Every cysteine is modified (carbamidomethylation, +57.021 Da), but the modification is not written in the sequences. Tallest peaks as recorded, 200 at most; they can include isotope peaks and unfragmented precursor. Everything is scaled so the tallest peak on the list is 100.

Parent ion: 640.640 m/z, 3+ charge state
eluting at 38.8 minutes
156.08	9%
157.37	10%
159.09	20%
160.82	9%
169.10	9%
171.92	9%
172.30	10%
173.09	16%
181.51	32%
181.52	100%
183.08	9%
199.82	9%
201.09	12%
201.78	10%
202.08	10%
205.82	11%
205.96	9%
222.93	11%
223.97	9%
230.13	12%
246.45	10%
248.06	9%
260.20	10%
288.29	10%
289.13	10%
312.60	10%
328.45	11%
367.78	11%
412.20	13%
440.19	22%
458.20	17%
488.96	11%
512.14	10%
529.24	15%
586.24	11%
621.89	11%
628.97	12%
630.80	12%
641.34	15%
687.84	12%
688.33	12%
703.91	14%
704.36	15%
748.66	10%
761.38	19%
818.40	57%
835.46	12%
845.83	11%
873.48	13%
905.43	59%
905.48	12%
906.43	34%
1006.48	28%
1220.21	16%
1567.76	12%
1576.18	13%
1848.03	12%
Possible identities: {"EAAWAISNATSGGSNDQIK": "99%"}
Mods: none | Calculated mass: 1918.9021 Da | Share of listed intensity explained: 39% | Bonds covered: 9 of 18 | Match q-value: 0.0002 | Observed mass: 1918.898 Da
Identified fragments: Imm-W = 159.09, a2 = 173.09, b2-H2O = 183.08, b2 = 201.09, internal SGG = 202.08, y2 = 260.20, b4-H2O = 440.19, b4 = 458.20, b5 = 529.24, y13-H2O++ = 630.80, y6 = 704.36, y7 = 761.38, y8 = 818.40, y9 = 905.43, y9 isotope = 906.43, y10 = 1006.48

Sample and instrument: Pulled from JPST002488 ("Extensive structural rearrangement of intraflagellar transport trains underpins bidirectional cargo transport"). Organism(s): Chlamydomonas reinhardtii. Recorded for this sample: strain: CC-4422 (dhc1b-3, mt+); genotype: dhc1b-3 temperature-sensitive dynein-2 heavy chain mutant; material: cilia; treatment: 34 °C for 10 hours, in situ DSSO cross-linking; medium: Tris-acetate-phosphate (TAP); extract: DSSO cross-linked peptides, size exclusion chromatography fraction; fraction: SEC C4. Proteolysis was carried out with trypsin. MS/MS acquired on Orbitrap Eclipse.